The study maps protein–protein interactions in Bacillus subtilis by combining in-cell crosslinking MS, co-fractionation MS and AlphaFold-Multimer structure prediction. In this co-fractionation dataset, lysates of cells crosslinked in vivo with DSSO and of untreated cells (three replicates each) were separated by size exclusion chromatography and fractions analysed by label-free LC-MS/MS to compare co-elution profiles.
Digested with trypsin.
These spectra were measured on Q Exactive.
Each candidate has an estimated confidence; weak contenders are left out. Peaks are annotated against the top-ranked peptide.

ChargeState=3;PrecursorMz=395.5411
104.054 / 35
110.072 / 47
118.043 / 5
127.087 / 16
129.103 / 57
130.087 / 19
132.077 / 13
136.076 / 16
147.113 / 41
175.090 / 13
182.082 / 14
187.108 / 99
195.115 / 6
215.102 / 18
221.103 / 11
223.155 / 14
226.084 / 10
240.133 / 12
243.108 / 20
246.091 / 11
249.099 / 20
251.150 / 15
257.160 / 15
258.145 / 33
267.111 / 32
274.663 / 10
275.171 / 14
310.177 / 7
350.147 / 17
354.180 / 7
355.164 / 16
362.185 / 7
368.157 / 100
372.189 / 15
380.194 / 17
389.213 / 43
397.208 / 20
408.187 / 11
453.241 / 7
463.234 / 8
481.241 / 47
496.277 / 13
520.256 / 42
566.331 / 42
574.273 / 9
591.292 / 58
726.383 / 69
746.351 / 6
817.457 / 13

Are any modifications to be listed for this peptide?
The answer is no.

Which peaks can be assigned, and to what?
147.113 y(1)+ +K; 275.171 y(2)+ +Q; 389.213 y(3)+ +N; 520.256 y(4)+ +M; 591.292 y(5)+ +A; 817.457 y(7)+ +LL; 368.157 b(3)+ +TEH; 481.241 b(4)+ +L; 129.103 y(1)-H2O+; 130.087 y(1)-NH3+; 257.160 y(2)-H2O+; 258.145 y(2)-NH3+; 372.189 y(3)-NH3+; 350.147 b(3)-H2O+; 463.234 b(4)-H2O+; 223.155 int HL-CO; 243.108 int NQ; 246.091 int MN; 249.099 int EH-H2O; 251.150 int HL; 267.111 int EH; 362.185 int EHL-H2O; 380.194 int EHL; 104.054 imm. M; 110.072 imm. H

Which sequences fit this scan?
TEHLLAMNQK
Certainty: 0.99

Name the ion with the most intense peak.
The peak at m/z 368.157 comes from b(3)+, that is, the first 3 residues (TEH), charge 1+.

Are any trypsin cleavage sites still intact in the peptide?
Missed sites: 0.